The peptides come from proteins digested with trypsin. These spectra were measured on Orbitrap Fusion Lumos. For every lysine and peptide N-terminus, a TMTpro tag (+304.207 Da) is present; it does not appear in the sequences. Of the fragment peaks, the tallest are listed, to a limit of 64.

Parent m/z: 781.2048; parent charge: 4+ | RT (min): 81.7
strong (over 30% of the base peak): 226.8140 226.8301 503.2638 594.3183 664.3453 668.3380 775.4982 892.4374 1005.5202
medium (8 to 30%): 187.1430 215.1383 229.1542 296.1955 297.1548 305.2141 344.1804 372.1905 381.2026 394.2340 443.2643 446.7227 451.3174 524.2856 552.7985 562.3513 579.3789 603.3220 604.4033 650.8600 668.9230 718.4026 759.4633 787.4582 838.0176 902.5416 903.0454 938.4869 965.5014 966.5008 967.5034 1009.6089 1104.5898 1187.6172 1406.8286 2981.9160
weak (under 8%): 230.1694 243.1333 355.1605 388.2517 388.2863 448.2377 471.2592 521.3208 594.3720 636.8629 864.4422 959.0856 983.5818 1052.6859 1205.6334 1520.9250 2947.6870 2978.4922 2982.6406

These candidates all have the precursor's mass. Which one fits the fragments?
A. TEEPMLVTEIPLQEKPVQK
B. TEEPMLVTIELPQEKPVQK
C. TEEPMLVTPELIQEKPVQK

Option B. b and y ions matched: 14 for A, 16 for B and 13 for C.

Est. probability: 99%
Labelled peaks:
ion	m/z
y(1)	451.3174
y(2)	579.3789
y(4)	775.4982
y(4)^2	388.2517
y(5)^2	604.4033
y(6)^2	668.9230
y(8)^3	521.3208
y(9)^2	838.0176
y(10)^2	902.5416
y(11)^2	959.0856
y(12)^2	1009.6089
b(3)	664.3453
b(5)	892.4374
b(6)	1005.5202
b(7)	1104.5898
b(8)	1205.6334
y(2)-NH3	562.3513
b(8)-H2O	1187.6172
a(5)	864.4422
internal-TI-CO	187.1430
internal-TI	215.1383
internal-IE	243.1333
internal-TIE	344.1804
internal-PQE	355.1605
internal-PQEK	787.4582
internal-PQEKPV	983.5818
whole tag	305.2141
y(10)^2+i	903.0454